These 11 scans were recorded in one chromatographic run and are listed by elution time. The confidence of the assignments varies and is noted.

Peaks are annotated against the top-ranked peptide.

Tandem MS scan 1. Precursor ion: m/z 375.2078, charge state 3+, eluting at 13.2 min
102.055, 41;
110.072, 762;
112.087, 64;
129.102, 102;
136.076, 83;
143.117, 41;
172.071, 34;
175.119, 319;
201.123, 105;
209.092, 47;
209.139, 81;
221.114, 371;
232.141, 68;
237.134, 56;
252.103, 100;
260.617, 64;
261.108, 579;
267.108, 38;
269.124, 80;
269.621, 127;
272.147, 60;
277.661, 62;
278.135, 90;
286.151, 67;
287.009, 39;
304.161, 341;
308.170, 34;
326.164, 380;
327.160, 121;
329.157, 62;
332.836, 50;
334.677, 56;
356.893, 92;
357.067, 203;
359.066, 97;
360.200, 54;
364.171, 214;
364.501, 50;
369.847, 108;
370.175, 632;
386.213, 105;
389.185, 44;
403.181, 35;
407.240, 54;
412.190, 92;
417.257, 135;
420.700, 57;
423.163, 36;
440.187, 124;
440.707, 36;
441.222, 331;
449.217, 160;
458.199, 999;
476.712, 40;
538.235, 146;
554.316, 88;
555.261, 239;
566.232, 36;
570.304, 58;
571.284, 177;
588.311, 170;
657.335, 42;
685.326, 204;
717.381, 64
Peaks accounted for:
mz,ion
175.119,y1 +R
232.141,y2 +G
417.257,y3 +K[Carbamidomethyl]
554.316,y4 +H
277.661,y4^2
717.381,y5 +Y
237.134,b2 +HV
308.170,b3 +A
407.240,b4 +V
570.304,b5 +Y
209.139,a2
110.072,immonium H
112.087,immonium R-NH3
136.076,immonium Y
Peptide: HVAVYHK[Carbamidomethyl]GR
How sure: 75%
Close rivals: none of these (25%)
Measured neutral mass: 1122.602 Da

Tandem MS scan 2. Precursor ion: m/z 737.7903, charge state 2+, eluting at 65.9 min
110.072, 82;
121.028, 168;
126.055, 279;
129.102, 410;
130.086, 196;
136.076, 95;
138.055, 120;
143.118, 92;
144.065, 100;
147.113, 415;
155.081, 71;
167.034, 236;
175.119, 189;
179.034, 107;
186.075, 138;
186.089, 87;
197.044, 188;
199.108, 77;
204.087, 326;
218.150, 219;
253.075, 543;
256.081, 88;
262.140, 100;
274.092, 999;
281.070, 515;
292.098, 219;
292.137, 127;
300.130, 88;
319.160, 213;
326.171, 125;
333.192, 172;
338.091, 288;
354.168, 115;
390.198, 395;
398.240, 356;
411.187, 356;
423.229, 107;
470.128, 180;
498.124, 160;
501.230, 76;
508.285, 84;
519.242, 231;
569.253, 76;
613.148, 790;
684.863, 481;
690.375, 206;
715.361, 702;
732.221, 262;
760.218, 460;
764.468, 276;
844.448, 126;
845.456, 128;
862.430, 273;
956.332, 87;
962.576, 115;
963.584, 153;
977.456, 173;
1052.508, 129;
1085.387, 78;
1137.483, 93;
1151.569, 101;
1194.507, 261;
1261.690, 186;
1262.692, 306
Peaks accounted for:
mz,ion
147.113,y1 +K
262.140,y2 +D
319.160,y3 +G
390.198,y4 +A
519.242,y5 +E
715.361,y7 +PV
862.430,y8 +F
977.456,y9 +D
1137.483,y10 +C[Carbamidomethyl]
569.253,y10^2
1194.507,y11 +G
281.070,b2 +C[Pyro-carbamidomethyl]H
338.091,b3 +G
498.124,b4 +C[Carbamidomethyl]
613.148,b5 +D
760.218,b6 +F
956.332,b8 +PV
1085.387,b9 +E
129.102,y1-H2O
130.086,y1-NH3
501.230,y5-H2O
253.075,a2
470.128,a4
732.221,a6
326.171,internal-PVE
110.072,immonium H
Peptide: C[Pyro-carbamidomethyl]HGC[Carbamidomethyl]DFPVEAGDK
How sure: 75%
Close rivals: none of these (25%)
Measured neutral mass: 1473.566 Da

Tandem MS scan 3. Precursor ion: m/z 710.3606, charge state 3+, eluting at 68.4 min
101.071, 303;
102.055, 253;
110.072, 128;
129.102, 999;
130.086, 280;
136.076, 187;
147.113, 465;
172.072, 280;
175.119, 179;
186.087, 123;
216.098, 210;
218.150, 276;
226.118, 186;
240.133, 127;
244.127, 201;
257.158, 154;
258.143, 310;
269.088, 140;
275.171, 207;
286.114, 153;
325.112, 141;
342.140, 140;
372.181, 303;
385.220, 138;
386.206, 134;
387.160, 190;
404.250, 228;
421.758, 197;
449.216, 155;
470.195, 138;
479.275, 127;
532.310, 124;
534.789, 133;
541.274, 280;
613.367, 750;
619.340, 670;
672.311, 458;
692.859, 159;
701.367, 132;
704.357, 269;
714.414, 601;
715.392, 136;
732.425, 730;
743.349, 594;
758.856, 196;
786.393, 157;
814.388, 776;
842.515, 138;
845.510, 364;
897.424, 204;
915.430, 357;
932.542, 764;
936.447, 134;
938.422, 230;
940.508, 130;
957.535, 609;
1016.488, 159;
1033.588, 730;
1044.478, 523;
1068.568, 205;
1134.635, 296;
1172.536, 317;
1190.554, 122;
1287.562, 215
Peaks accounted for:
mz,ion
147.113,y1 +K
275.171,y2 +Q
613.367,y5 +PLQ
714.414,y6 +T
842.515,y7 +K
421.758,y7^2
957.535,y8 +D
479.275,y8^2
541.274,b4
672.311,b5 +M
743.349,b6 +A
372.181,b6^2
814.388,b7 +A
915.430,b8 +T
1044.478,b9 +E
1172.536,b10 +Q
1287.562,b11 +D
758.856,b13^2 +KT
129.102,y1-H2O
130.086,y1-NH3
257.158,y2-H2O
258.143,y2-NH3
386.206,y3-NH3
940.508,y8-NH3
1068.568,y9-NH3
534.789,y9-NH3^2
786.393,y14-NH3^2
897.424,b8-H2O
449.216,b8-H2O^2
385.220,a3
1016.488,a9
704.357,precursor-H2O^3
244.127,internal-DK
101.071,immonium Q
102.055,immonium E
Peptide: [Formyl]-IRDQMAATEQDKTPLQQK
How sure: 65%
Close rivals: none of these (35%)
Measured neutral mass: 2128.060 Da

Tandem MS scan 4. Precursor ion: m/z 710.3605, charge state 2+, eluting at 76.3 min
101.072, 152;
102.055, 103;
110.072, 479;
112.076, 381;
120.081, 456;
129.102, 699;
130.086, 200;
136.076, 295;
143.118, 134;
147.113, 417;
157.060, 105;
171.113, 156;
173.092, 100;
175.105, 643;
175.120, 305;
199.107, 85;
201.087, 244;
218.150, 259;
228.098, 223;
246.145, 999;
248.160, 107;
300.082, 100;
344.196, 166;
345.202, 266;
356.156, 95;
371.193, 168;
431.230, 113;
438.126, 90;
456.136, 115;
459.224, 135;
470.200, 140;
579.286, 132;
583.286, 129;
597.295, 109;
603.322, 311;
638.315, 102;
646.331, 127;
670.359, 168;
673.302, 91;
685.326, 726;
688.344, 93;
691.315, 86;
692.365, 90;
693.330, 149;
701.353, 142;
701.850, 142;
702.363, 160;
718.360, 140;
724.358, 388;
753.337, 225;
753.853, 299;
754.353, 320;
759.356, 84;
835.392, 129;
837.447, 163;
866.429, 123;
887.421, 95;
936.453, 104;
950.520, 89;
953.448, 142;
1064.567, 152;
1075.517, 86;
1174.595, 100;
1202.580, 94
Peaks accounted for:
mz,ion
175.105,y1 +K[Formyl]
246.145,y2 +A
718.360,y8
936.453,y10 +AM[Oxidation]
201.087,b2 +AE
371.193,b4 +IG
702.363,b7 +IAM[Oxidation]
759.356,b8 +G
1075.517,b12
1174.595,b13 +V
173.092,a2
701.353,precursor-H2O^2
701.850,precursor-NH3^2
102.055,immonium E
Peptide: AEIGIAM[Oxidation]GSGTAVAK[Formyl]
How sure: 75%
Close rivals: AEIGIAM[Oxidation]GS[Formyl]GTAVAK (10%); AEIGIAM[Oxidation]GSGT[Formyl]AVAK (5%)
The site of the modification is ambiguous.
Measured neutral mass: 1418.706 Da

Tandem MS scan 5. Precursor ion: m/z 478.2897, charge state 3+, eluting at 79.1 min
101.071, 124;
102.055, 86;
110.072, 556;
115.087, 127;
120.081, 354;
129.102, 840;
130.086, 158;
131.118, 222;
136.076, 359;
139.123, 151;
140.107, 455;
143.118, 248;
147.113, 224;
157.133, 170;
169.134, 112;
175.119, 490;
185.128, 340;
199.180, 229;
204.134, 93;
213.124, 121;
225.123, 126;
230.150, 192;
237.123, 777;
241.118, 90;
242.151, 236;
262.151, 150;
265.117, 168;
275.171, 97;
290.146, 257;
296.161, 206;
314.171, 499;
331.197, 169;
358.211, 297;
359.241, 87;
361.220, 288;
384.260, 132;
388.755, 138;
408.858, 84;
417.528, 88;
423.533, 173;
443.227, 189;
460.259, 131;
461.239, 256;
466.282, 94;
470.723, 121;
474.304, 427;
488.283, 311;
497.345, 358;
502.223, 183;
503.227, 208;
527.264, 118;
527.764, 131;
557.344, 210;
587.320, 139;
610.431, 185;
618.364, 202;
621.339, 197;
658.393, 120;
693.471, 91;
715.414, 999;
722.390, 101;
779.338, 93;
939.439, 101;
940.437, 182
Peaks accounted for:
mz,ion
175.119,y1 +R
262.151,y2 +S
361.220,y3 +V
474.304,y4 +L
621.339,y5 +M[Oxidation]
722.390,y6 +T
384.260,b4
497.345,b5 +I
610.431,b6 +L
557.344,y5-CH4SO
658.393,y6-CH4SO
693.471,b7-H2O
Peptide: LK[Methyl]GAILTTM[Oxidation]LVSR
How sure: 85%
Close rivals: none of these (15%)
Theoretical neutral mass: 1431.8483 Da | Share of listed intensity explained: 18% | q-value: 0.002 | Measured neutral mass: 1431.847 Da

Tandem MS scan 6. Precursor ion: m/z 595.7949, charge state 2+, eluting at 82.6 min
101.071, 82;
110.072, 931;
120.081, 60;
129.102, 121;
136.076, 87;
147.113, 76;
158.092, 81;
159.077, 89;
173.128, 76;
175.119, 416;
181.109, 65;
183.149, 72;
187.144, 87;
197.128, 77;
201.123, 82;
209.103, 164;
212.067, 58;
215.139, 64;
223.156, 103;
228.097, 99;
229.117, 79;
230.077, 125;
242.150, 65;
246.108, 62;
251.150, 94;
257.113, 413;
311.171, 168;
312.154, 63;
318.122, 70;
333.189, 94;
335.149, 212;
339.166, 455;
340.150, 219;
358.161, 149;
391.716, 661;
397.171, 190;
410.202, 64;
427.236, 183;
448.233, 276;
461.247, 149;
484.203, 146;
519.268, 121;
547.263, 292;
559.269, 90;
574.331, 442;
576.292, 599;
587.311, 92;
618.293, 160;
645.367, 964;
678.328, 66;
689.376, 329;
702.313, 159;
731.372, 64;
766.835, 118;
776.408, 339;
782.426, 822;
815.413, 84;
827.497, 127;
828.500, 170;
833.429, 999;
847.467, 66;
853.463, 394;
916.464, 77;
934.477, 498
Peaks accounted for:
mz,ion
175.119,y1 +R
335.149,y2 +C[Carbamidomethyl]
448.233,y3 +L
576.292,y4 +Q
689.376,y5 +I
776.408,y6 +S
833.429,y7 +G
934.477,y8 +T
257.113,b2 +[Formyl]-EV
358.161,b3 +T
158.092,y1-NH3
318.122,y2-NH3
559.269,y4-NH3
815.413,y7-H2O
916.464,y8-H2O
340.150,b3-H2O
397.171,b4-H2O
484.203,b5-H2O
229.117,a2
228.097,internal-TGS-H2O
246.108,internal-TGS
101.071,immonium Q
Peptide: [Formyl]-EVTGSIQLC[Carbamidomethyl]R
How sure: 85%
Close rivals: none of these (15%)
Theoretical neutral mass: 1189.5761 Da | Share of listed intensity explained: 40% | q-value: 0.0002 | Measured neutral mass: 1189.575 Da

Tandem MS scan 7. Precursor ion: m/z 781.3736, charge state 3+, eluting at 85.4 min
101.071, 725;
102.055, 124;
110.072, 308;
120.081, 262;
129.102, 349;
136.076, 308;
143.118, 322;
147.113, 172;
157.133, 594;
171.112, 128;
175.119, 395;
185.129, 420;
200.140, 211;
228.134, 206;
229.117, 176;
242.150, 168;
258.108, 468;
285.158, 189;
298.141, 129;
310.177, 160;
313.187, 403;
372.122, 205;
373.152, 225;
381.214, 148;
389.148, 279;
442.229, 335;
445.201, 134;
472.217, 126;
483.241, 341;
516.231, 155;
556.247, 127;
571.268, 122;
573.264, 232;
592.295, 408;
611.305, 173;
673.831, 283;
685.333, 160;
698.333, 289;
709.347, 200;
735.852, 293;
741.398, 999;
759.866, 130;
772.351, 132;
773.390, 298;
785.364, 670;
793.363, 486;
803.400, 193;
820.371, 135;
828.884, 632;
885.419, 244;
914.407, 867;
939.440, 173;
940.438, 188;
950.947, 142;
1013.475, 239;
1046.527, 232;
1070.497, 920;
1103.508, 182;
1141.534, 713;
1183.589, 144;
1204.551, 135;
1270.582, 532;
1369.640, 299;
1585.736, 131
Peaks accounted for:
mz,ion
175.119,y1 +R
483.241,y5
611.305,y6 +Q
698.333,y7 +S
785.364,y8 +S
914.407,y9 +E
1013.475,y10 +V
1070.497,y11 +G
1141.534,y12 +A
571.268,y12^2
1270.582,y13 +E
1369.640,y14 +V
685.333,y14^2
735.852,y15^2 +T
1585.736,y16 +N[Deamidated]
793.363,y16^2
828.884,y17^2 +A
885.419,y18^2 +L
950.947,y19^2 +M
185.129,b2 +AL
313.187,b3 +Q
442.229,b4 +E
573.264,b5 +M
820.371,y17-NH3^2
556.247,b5-NH3
157.133,a2
228.134,internal-AGV
229.117,internal-VE
242.150,internal-LQ
258.108,internal-QE
389.148,internal-QEM
101.071,immonium Q
102.055,immonium E
110.072,immonium H
Peptide: ALQEMLAN[Deamidated]TVEAGVESSQGGGHR
How sure: 99%
Close rivals: none
Theoretical neutral mass: 2341.0968 Da | Share of listed intensity explained: 64% | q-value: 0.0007 | Measured neutral mass: 2341.099 Da

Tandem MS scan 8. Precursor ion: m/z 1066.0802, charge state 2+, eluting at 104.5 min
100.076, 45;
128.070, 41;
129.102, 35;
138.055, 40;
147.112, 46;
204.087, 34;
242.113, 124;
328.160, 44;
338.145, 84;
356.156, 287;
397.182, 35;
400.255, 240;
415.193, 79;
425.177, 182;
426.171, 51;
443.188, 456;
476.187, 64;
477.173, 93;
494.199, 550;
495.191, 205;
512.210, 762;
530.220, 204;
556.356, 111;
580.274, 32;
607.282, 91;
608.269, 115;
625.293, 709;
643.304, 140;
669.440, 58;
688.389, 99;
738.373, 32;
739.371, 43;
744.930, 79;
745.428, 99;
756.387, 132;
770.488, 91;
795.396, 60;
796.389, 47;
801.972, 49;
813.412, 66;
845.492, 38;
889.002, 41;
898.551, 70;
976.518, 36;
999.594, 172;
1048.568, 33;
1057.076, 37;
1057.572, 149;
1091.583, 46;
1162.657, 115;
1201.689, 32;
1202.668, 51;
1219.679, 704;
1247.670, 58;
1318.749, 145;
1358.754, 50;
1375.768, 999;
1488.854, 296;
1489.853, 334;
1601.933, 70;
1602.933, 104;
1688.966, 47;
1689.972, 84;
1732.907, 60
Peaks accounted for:
mz,ion
147.112,y1 +K
400.255,y4 +PGV
556.356,y5 +R
669.440,y6 +L
770.488,y7 +T
898.551,y8 +Q
999.594,y9 +T
1162.657,y10 +Y
1219.679,y11 +G
1318.749,y12 +V
1375.768,y13 +G
688.389,y13^2
1488.854,y14 +I
744.930,y14^2
1601.933,y15 +L
1688.966,y16 +S
128.070,b1 +[Formyl]-V
242.113,b2 +N
356.156,b3 +N
443.188,b4 +S
530.220,b5 +S
643.304,b6 +L
756.387,b7 +I
813.412,b8 +G
129.102,y1-H2O
338.145,b3-H2O
425.177,b4-H2O
512.210,b5-H2O
625.293,b6-H2O
738.373,b7-H2O
795.396,b8-H2O
796.389,b8-NH3
100.076,a1
328.160,a3
415.193,a4
1057.076,precursor-H2O^2
1057.572,precursor-NH3^2
745.428,y14^2+i
1489.853,y14+i
1602.933,y15+i
1689.972,y16+i
Peptide: [Formyl]-VNNSSLIGVGYTQTLRPGVK
How sure: 90%
Close rivals: none
Theoretical neutral mass: 2130.1433 Da | Share of listed intensity explained: 81% | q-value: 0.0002 | Measured neutral mass: 2130.146 Da

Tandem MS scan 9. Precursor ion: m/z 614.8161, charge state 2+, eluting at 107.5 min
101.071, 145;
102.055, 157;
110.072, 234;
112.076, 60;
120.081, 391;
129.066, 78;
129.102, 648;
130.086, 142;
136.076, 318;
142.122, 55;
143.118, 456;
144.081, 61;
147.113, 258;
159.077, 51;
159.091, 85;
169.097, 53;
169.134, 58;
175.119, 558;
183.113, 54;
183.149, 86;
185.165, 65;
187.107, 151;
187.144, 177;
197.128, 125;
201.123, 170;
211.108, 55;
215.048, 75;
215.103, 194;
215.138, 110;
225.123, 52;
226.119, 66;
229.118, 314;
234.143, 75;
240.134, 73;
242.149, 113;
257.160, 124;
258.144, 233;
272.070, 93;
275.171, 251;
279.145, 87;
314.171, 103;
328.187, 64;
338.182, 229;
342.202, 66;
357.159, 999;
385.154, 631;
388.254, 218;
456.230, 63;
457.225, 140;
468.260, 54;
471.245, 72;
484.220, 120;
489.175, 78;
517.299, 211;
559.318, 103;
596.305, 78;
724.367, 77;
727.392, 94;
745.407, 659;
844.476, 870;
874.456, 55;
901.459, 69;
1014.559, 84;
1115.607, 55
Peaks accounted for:
mz,ion
147.113,y1 +K
275.171,y2 +Q
388.254,y3 +I
517.299,y4 +E
745.407,y6 +EV
844.476,y7 +V
215.048,b2 +C[Pyro-carbamidomethyl]A
272.070,b3 +G
385.154,b4 +I
484.220,b5 +V
129.102,y1-H2O
130.086,y1-NH3
257.160,y2-H2O
258.144,y2-NH3
727.392,y6-H2O
357.159,a4
456.230,a5
242.149,internal-AGI
328.187,internal-VEV
342.202,internal-IVE
457.225,internal-VEVE
471.245,internal-EVEI
101.071,immonium Q
102.055,immonium E
Peptide: C[Pyro-carbamidomethyl]AGIVEVEIQK
How sure: 75%
Close rivals: none of these (25%)
Measured neutral mass: 1227.618 Da

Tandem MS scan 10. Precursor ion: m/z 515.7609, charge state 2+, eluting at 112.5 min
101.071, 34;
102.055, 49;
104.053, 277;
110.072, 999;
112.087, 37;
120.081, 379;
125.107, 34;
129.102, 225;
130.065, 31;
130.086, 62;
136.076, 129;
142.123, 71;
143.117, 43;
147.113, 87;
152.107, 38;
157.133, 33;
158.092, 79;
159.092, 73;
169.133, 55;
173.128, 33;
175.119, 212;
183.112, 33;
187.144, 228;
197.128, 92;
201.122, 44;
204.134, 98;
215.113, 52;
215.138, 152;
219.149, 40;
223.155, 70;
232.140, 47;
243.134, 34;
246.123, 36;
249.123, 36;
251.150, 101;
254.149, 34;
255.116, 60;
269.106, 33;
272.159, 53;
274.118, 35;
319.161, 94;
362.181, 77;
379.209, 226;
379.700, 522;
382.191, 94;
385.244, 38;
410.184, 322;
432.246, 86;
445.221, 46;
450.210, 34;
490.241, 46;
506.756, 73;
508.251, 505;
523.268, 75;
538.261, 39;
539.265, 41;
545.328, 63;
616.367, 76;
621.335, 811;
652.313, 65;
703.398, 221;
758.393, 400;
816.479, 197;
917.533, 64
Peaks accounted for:
mz,ion
175.119,y1 +R
232.140,y2 +G
379.209,y3 +F
508.251,y4 +E
621.335,y5 +L
758.393,y6 +H
379.700,y6^2
445.221,y7^2 +M
410.184,b3 +[Formyl]-LMH
523.268,b4 +L
652.313,b5 +E
158.092,y1-NH3
215.113,y2-NH3
362.181,y3-NH3
490.241,y4-H2O
255.116,b2-H2O
382.191,a3
506.756,precursor-H2O^2
215.138,internal-LE-CO
223.155,internal-HL-CO
243.134,internal-LE
251.150,internal-HL
269.106,internal-MH
102.055,immonium E
104.053,immonium M
110.072,immonium H
112.087,immonium R-NH3
120.081,immonium F
Peptide: [Formyl]-LMHLEFGR
How sure: 90%
Close rivals: none
Theoretical neutral mass: 1029.5066 Da | Share of listed intensity explained: 69% | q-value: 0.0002 | Measured neutral mass: 1029.507 Da

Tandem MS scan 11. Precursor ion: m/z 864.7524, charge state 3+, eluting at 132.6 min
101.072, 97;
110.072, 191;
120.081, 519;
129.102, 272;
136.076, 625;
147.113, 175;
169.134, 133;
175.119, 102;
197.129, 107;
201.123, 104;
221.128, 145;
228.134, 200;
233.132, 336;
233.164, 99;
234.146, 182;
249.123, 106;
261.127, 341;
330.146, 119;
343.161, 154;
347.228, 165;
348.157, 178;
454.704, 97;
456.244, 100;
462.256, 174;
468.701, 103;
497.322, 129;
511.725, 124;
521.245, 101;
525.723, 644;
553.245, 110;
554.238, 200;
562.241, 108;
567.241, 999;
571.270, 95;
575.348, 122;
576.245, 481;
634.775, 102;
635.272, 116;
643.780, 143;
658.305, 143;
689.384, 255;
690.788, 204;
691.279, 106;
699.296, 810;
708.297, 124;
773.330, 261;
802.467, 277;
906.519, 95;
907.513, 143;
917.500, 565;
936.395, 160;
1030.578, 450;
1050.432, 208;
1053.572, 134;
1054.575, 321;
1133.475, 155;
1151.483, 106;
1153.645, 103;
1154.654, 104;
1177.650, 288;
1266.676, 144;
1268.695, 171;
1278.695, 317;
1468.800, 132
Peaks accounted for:
mz,ion
147.113,y1 +K
234.146,y2 +S
347.228,y3 +L
462.256,y4 +D
689.384,y6 +NL
802.467,y7 +L
917.500,y8 +D
1030.578,y9 +L
1177.650,y10 +F
1278.695,y11 +T
521.245,b4
261.127,b4^2
658.305,b5 +H
773.330,b6 +D
936.395,b7 +Y
468.701,b7^2
1050.432,b8 +N
525.723,b8^2
1151.483,b9 +T
576.245,b9^2
708.297,b11^2 +YT
129.102,y1-H2O
1133.475,b9-H2O
567.241,b9-H2O^2
699.296,b11-H2O^2
228.134,a2
201.123,internal-LS
221.128,internal-TF-CO
249.123,internal-TF
343.161,internal-DLN
456.244,internal-LDLN
101.072,immonium Q
110.072,immonium H
120.081,immonium F
136.076,immonium Y
Peptide: [Formyl]-NLQHHDYNTYTFLDLNLDLSK
How sure: 55%
Close rivals: none of these (45%)
Measured neutral mass: 2591.235 Da

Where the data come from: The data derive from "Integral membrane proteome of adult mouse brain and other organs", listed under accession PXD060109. Sample from Mus musculus. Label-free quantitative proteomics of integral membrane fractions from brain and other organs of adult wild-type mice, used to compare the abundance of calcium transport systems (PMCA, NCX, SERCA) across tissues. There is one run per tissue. Experimental condition: genotype: wild type; material: skeletal muscle; extract: integral membrane fraction (carbonate-extracted); time: adult. Cleavage enzyme: trypsin.